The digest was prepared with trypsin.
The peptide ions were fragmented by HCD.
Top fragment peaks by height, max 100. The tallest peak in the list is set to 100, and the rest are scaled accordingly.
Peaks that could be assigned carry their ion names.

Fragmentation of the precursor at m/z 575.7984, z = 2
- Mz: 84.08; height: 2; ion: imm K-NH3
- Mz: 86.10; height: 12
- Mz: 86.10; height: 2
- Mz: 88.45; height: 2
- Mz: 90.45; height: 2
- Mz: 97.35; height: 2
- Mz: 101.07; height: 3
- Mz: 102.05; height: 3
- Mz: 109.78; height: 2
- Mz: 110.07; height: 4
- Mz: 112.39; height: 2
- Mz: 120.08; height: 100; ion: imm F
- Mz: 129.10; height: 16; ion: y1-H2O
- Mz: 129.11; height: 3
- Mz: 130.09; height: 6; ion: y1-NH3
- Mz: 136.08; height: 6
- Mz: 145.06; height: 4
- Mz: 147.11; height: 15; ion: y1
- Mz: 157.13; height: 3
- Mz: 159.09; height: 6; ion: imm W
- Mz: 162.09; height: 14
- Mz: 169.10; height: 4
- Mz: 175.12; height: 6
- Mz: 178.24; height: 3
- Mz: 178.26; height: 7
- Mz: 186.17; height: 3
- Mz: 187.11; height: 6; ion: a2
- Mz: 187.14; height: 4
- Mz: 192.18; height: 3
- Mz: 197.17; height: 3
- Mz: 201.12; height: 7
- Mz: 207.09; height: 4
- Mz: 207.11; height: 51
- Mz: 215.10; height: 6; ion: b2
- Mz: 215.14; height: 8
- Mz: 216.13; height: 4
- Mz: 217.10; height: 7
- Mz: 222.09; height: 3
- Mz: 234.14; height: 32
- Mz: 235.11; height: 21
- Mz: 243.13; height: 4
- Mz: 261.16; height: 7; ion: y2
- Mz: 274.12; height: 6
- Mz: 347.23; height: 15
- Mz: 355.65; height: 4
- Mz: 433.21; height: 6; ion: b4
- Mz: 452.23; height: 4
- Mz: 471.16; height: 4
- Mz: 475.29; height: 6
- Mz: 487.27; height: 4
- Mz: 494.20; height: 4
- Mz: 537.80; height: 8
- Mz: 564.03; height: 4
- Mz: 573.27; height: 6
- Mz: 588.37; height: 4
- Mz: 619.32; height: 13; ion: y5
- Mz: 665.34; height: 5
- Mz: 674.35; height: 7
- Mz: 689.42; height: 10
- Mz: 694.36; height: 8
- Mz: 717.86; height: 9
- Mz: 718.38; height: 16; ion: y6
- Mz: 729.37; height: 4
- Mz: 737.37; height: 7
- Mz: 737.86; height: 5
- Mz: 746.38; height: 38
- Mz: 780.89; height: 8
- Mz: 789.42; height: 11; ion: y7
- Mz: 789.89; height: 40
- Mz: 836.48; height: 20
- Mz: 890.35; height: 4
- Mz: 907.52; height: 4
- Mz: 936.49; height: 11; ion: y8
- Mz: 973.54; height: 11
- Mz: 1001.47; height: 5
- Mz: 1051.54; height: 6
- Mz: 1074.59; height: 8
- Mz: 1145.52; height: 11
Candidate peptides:
1. VDFAVTWANK | 99%
PTMs: none
Formula: C54H79N13O15
Calculated monoisotopic mass: 1149.5819 Da
Precursor error: +0.3 ppm
Explained intensity: 30%
Bond coverage: 6 of 9
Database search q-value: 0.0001
Stretches of unproven order: V1-D2, T6-A8